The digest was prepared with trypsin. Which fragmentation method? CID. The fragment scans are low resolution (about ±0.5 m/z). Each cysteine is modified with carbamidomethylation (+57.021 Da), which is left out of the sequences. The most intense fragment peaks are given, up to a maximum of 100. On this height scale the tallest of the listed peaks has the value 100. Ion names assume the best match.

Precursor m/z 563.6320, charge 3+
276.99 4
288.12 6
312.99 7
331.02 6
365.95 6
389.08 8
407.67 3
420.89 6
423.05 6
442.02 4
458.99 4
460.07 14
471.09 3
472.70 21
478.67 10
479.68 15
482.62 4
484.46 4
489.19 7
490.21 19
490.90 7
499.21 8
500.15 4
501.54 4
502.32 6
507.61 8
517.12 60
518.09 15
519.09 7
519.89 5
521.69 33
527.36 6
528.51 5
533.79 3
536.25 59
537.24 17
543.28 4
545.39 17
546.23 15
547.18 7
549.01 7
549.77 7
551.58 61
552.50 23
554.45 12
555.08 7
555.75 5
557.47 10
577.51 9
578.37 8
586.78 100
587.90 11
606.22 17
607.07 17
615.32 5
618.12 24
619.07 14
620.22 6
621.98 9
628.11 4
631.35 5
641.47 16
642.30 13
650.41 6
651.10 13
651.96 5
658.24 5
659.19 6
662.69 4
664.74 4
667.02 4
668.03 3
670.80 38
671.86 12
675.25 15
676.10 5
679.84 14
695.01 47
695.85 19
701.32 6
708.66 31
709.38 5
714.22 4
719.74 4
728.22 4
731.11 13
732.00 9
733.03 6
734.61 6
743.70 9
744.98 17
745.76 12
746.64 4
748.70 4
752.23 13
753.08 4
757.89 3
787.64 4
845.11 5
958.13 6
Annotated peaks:
y2 +IR	288.12
y3 +T	389.08
y4 +A	460.07
y5 +G	517.12
y6 +T	618.12
y7 +L	731.11
y14++	679.84
y15++ +Q	743.70
b3 +DSQ	331.02
b5 +GA	458.99
b7 +DT	675.25
b9 +AV	845.11
b10++ +L	479.68
b11++ +L	536.25
b12++ +T	586.78
y13++ or b14++	651.10
y5 M+1	518.09
b7 M+1	676.10
Proposed sequence: DSQGADTAVLLTGATIR
Confidence: confident, 99%
Mods: none
Precursor error: +0.1 ppm
Explained intensity: 32%
Order not fixed by the main ion series: D1-S2, G4-A5, D6-T7, A8-V9, I16-R17